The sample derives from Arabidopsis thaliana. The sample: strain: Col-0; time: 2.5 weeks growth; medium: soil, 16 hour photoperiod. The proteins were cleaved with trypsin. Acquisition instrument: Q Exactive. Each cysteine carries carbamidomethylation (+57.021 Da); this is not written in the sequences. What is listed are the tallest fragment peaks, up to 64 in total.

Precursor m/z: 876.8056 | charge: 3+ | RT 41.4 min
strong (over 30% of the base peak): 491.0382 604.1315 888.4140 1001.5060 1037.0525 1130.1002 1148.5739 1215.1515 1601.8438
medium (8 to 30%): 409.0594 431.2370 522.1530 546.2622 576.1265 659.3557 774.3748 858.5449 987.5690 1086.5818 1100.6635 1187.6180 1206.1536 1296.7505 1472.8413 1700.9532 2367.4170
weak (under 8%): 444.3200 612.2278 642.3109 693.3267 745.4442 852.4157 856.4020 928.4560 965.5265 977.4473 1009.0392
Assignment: AQGLSVGS(fo)SLVEEDKLELATELLAK
Chance of being right: 0.45
Not ruled out: AQGLSVGSS(fo)LVEEDKLELATELLAK (prob. 0.45); none of these (prob. 0.10)
Source protein: Phosphoglycerate kinase 1, chloroplastic (PGK1, Q9LD57)
Protein positions: 308-332
Species: Arabidopsis thaliana
Measured neutral mass: 2627.395 Da
Ions assigned, taking the likeliest candidate:
444.3200: y4
745.4442: y7
858.5449: y8
928.4560: b10
987.5690: y9
1037.0525: y19(2+)
1086.5818: y20(2+)
1100.6635: y10
1130.1002: y21(2+)
1206.1536: b23(2+)
1215.1515: y23(2+)
1472.8413: y13
1601.8438: y14
1700.9532: y15